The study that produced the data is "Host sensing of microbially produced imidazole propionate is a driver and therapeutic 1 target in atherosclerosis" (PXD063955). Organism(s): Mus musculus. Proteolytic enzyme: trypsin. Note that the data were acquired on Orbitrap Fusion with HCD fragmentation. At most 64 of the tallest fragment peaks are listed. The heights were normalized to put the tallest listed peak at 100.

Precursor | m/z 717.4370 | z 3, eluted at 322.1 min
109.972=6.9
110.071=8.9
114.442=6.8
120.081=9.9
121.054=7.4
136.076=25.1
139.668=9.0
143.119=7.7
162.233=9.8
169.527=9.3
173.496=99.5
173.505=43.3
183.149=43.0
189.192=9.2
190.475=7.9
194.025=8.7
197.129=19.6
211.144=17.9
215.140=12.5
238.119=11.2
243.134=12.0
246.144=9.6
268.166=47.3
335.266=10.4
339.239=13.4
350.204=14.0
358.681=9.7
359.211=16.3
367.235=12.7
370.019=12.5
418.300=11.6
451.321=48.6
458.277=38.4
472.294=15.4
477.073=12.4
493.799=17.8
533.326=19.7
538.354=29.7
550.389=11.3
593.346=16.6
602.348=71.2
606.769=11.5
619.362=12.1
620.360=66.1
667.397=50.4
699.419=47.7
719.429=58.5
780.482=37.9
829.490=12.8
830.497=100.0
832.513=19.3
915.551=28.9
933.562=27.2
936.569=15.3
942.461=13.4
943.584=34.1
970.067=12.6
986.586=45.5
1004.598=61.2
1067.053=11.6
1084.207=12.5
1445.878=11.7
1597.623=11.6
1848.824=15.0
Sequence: (tmtpro)-LSVDLTAPLGVLQ(deam)SK(tmtpro) (confidence 0.80) or (tmtpro)-LSDVLTAPLGVLQ(deam)SK(tmtpro) (confidence 0.15)
Two adjacent residues could be the other way round.
Annotated peaks under the best match: [(268.166, "PLG internal"), (367.235, "PLGV internal"), (418.300, "b1"), (451.321, "y1"), (538.354, "y2"), (667.397, "y3"), (719.429, "b4"), (780.482, "y4"), (832.513, "b5"), (915.551, "b6-H2O"), (933.562, "b6"), (936.569, "y6"), (986.586, "b7-H2O"), (1004.598, "b7")]